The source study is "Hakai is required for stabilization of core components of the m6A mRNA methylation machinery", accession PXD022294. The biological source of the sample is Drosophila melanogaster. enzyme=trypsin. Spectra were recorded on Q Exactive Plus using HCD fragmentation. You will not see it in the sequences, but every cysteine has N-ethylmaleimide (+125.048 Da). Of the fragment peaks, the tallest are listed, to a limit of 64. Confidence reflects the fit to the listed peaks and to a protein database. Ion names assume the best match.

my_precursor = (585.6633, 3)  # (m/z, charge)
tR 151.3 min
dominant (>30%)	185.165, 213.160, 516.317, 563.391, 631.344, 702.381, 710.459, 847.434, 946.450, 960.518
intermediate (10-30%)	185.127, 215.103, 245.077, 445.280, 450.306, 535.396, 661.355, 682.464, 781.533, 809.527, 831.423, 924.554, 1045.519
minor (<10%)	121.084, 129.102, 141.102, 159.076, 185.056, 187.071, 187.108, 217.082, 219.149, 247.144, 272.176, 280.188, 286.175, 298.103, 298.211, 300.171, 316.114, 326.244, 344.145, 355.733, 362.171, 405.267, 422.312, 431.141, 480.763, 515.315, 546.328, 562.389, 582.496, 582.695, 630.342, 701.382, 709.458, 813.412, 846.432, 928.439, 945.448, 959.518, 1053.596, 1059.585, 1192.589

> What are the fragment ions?
710.46 is b6; 563.39 is b5; 946.45 is y8; 631.34 is y5; 702.38 is y6; 516.32 is y4; 924.55 is b8; 809.53 is b7; 831.42 is y7; 245.08 is DE internal; 682.46 is a6; 450.31 is b4; 445.28 is y3; 185.13 is y1; 1045.52 is y9; 215.10 is VD internal; 781.53 is a7; 535.40 is a5; 1053.60 is b9; 298.21 is y2; 217.08 is DE-CO internal; 362.17 is FVD internal; 219.15 is FV-CO internal; 928.44 is y8-H2O; 813.41 is y7-H2O; 316.11 is DEA internal; 355.73 is b6²⁺; 344.15 is VDE internal; 187.11 is VD-CO internal; 187.07 is AD internal; 247.14 is FV internal; 422.31 is a4; 431.14 is DEAD internal; 405.27 is b7²⁺; 1192.59 is y10; 298.10 is DEA-H2O internal; 159.08 is AD-CO internal

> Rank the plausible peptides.
#1 R(+10.01)GLLLFVDEADAFLR(+10.01) (0.99)

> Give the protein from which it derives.
ATPase family AAA domain-containing protein 3A homolog (bor, Q9VEX6), residues 410 to 424.